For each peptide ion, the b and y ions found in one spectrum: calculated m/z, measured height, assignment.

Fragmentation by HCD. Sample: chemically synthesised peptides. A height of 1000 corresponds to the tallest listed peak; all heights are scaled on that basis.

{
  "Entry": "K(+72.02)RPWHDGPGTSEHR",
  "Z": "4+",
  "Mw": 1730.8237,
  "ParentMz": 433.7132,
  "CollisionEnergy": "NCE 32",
  "masses": [312.178, 528.253, 475.236, 552.273, 175.119, 441.220, 392.191, 446.725, 640.357, 156.593, 264.630, 357.224, 686.322, 420.702, 629.300, 389.211, 315.154, 546.745, 478.215, 949.464, 364.832, 777.415, 511.243, 602.797, 402.200, 317.159, 892.442, 523.762, 221.114, 840.396, 454.277, 710.834, 783.374, 179.116, 519.911, 646.313, 459.209, 955.423, 320.682, 349.510, 474.225, 766.361, 1103.538, 214.124],
  "heights": [1000, 728, 707, 685, 512, 451, 443, 393, 345, 333, 310, 260, 231, 181, 180, 144, 129, 123, 103, 96, 91, 89, 84, 81, 70, 64, 55, 53, 46, 40, 39, 35, 28, 26, 23, 21, 19, 19, 17, 15, 7, 3, 3, 3],
  "ion": ["y2", "y4", "b7²⁺", "b9²⁺", "y1", "y3", "y7²⁺", "b6²⁺", "b4", "y2²⁺", "y4²⁺", "b2", "y6", "y8²⁺", "y5", "b5²⁺", "y5²⁺", "y10²⁺", "y9²⁺", "b7", "y10³⁺", "b5", "y13³⁺", "b10²⁺", "b10³⁺", "b7³⁺", "b6", "b8²⁺", "y3²⁺", "y8", "b3", "b12²⁺", "y7", "b2²⁺", "b13³⁺", "b11²⁺", "y12³⁺", "y9", "b4²⁺", "b8³⁺", "b12³⁺", "y13²⁺", "b9", "b4³⁺"]
}

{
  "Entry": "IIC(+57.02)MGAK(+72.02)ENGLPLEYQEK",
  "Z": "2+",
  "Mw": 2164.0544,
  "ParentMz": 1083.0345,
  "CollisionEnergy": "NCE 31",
  "masses": [906.457, 567.277, 1190.605, 404.214, 1319.648, 1076.562, 696.320, 276.155, 147.113, 227.175, 1519.764, 1019.541, 1647.822, 1590.801, 809.404, 518.247, 889.935, 1778.863, 1026.492, 1356.665],
  "heights": [1000, 371, 269, 164, 156, 146, 146, 123, 120, 102, 93, 91, 44, 44, 35, 33, 22, 17, 16, 10],
  "ion": ["y7", "y4", "y10", "y3", "y11", "y9", "y5", "y2", "y1", "b2", "y12", "y8", "y14", "y13", "y6", "b4", "y15²⁺", "y15", "y17²⁺", "b12"]
}

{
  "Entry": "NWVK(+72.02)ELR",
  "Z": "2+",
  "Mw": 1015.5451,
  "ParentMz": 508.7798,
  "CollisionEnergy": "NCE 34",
  "masses": [716.430, 617.362, 288.203, 175.119, 301.130, 417.246, 400.198, 902.509, 358.719, 451.758, 309.184],
  "heights": [1000, 677, 208, 192, 166, 132, 70, 53, 21, 14, 13],
  "ion": ["y5", "y4", "y2", "y1", "b2", "y3", "b3", "y6", "y5²⁺", "y6²⁺", "y4²⁺"]
}

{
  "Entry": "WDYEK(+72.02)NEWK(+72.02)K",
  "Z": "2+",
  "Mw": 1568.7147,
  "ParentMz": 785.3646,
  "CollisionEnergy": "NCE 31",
  "masses": [147.113, 776.394, 302.114, 976.510, 347.229, 533.308, 1105.552, 1268.616, 1383.643, 662.351, 465.177, 634.812, 594.219, 794.336, 1223.500, 692.325, 908.378, 712.312, 1037.421],
  "heights": [1000, 902, 887, 843, 700, 507, 476, 440, 393, 392, 146, 141, 66, 31, 14, 13, 12, 11, 8],
  "ion": ["y1", "y5", "b2", "y6", "y2", "y3", "y7", "y8", "y9", "y4", "b3", "y8²⁺", "b4", "b5", "b8", "y9²⁺", "b6", "b9²⁺", "b7"]
}

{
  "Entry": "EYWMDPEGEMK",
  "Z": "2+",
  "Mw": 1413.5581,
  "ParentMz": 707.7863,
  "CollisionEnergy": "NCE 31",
  "masses": [690.313, 805.340, 936.380, 293.113, 1122.459, 464.217, 147.113, 479.193, 278.153, 593.260, 345.660, 561.733, 407.196, 297.134, 610.233, 725.260],
  "heights": [1000, 381, 307, 197, 153, 139, 131, 106, 97, 73, 30, 25, 9, 8, 8, 4],
  "ion": ["y6", "y7", "y8", "b2", "y9", "y4", "y1", "b3", "y2", "y5", "y6²⁺", "y9²⁺", "y3", "y5²⁺", "b4", "b5"]
}

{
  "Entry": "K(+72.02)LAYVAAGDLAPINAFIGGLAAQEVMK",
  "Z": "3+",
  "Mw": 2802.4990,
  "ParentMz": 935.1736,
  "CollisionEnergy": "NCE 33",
  "masses": [1003.524, 1116.608, 385.245, 961.499, 1145.620, 946.503, 705.360, 776.397, 314.207, 1263.677, 1263.684, 647.376, 718.413, 147.113, 278.153, 634.323, 1074.583, 548.308, 506.264, 770.922, 377.222, 1658.893, 789.451, 1334.714, 1448.757, 889.481, 573.314, 537.795, 1540.837, 1128.606, 395.229],
  "heights": [1000, 413, 399, 320, 313, 292, 283, 265, 219, 208, 208, 180, 178, 146, 141, 136, 134, 129, 124, 122, 103, 101, 98, 85, 79, 79, 68, 57, 37, 30, 30],
  "ion": ["y10", "y11", "b3", "b9", "b11", "y9", "y6", "y7", "b2", "y12", "b25²⁺", "b5", "b6", "y1", "y2", "y5", "b10", "b4", "y4", "b15²⁺", "y3", "y16", "b7", "y13", "y14", "y8", "b11²⁺", "b10²⁺", "b15", "y23²⁺", "b7²⁺"]
}

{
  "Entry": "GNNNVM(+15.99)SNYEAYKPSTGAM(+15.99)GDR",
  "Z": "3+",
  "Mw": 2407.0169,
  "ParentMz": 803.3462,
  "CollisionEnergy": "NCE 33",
  "masses": [907.394, 955.406, 881.889, 175.119, 454.201, 1035.489, 172.072, 1198.552, 1269.589, 499.226, 1004.941, 400.158, 518.248, 781.351, 565.240, 286.115, 699.820, 723.309, 810.341, 622.261, 838.373, 1398.632, 635.298, 1061.962, 599.780, 347.167, 733.293],
  "heights": [1000, 240, 209, 151, 145, 140, 107, 106, 80, 74, 69, 68, 64, 62, 61, 61, 60, 53, 50, 50, 45, 43, 38, 31, 26, 24, 20],
  "ion": ["y9", "y17²⁺", "y16²⁺", "y1", "y9²⁺", "y10", "b2", "y11", "y12", "b5", "y18²⁺", "b4", "y10²⁺", "y14²⁺", "y5", "b3", "y13²⁺", "y7", "y8", "y6", "y15²⁺", "y13", "y12²⁺", "y19²⁺", "y11²⁺", "y3", "b7"]
}

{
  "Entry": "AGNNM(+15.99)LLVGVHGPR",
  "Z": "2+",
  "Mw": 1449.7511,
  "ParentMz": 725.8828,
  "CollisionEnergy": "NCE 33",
  "masses": [622.342, 721.410, 834.494, 947.578, 466.252, 329.193, 175.119, 565.320, 1094.614, 504.187, 272.172, 357.152, 243.109, 617.271, 604.832, 730.355, 690.364, 1122.572, 661.854, 129.066],
  "heights": [1000, 877, 826, 588, 321, 307, 200, 96, 93, 86, 85, 68, 48, 40, 35, 35, 23, 19, 19, 11],
  "ion": ["y6", "y7", "y8", "y9", "y4", "y3", "y1", "y5", "y10", "b5", "y2", "b4", "b3", "b6", "y11²⁺", "b7", "y13²⁺", "b11", "y12²⁺", "b2"]
}

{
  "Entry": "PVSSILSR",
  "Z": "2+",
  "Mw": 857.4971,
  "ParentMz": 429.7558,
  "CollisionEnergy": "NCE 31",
  "masses": [662.383, 197.128, 761.452, 175.119, 575.351, 375.235, 284.160, 371.193, 262.151, 488.319, 484.277],
  "heights": [1000, 311, 245, 184, 88, 62, 43, 28, 24, 24, 3],
  "ion": ["y6", "b2", "y7", "y1", "y5", "y3", "b3", "b4", "y2", "y4", "b5"]
}